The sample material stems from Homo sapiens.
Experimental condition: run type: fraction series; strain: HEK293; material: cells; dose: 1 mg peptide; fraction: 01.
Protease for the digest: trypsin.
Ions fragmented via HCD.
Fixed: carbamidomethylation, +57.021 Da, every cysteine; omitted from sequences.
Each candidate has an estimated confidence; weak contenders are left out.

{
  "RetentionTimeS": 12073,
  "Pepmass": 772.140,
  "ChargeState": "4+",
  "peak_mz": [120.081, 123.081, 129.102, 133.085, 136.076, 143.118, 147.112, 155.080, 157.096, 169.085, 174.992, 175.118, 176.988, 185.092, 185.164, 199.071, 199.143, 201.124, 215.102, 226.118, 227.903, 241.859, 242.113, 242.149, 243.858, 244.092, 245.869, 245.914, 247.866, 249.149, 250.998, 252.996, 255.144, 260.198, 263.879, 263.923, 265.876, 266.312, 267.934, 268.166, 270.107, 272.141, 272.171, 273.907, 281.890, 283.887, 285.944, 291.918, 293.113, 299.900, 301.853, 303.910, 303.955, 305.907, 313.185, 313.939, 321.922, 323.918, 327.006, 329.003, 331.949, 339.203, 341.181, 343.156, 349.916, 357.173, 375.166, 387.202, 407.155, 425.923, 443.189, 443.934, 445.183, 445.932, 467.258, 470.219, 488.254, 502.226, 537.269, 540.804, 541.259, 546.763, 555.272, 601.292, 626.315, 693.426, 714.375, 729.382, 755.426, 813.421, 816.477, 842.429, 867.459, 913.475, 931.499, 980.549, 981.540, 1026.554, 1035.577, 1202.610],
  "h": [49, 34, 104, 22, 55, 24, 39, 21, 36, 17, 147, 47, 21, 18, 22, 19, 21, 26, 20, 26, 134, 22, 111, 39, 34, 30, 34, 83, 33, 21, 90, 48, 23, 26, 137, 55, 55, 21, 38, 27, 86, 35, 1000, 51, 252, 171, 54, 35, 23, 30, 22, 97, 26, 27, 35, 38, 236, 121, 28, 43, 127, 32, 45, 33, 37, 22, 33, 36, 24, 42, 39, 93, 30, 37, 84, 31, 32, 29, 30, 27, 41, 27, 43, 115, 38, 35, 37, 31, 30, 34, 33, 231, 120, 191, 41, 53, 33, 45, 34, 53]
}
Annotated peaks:
175.118	y(1)
272.171	y(2)
387.202	y(3)
502.226	y(4)
601.292	y(5)
714.375	y(6)
842.429	y(8)
913.475	y(9)
1026.554	y(10)
555.272	b(6)
626.315	b(7)
867.459	b(9)
980.549	b(10)
255.144	y(2)-NH3
270.107	b(3)-H2O
537.269	b(6)-H2O
242.149	internal GLA
268.166	internal PGL
313.185	internal LAQ
339.203	internal PGLA
407.155	internal YEN
467.258	internal PGLAQ
136.076	imm Y
Best hit: ASEPGLAQLLVDQIYENAM[Oxidation]IAAGLVDDPR
Probability correct: 90%
Competing matches: nothing close
PTMs: oxidation on M19
Elemental formula: C134H217N35O46S
Calculated mass: 3084.5438 Da
Matched intensity: 38%
Protein: Heat shock protein 75 kDa, mitochondrial (TRAP1, Q12931)
Location: 659-687
Species: Homo sapiens
Residues the ladder does not order: A1-L6, Q8-L9, V11-M19, A22-G23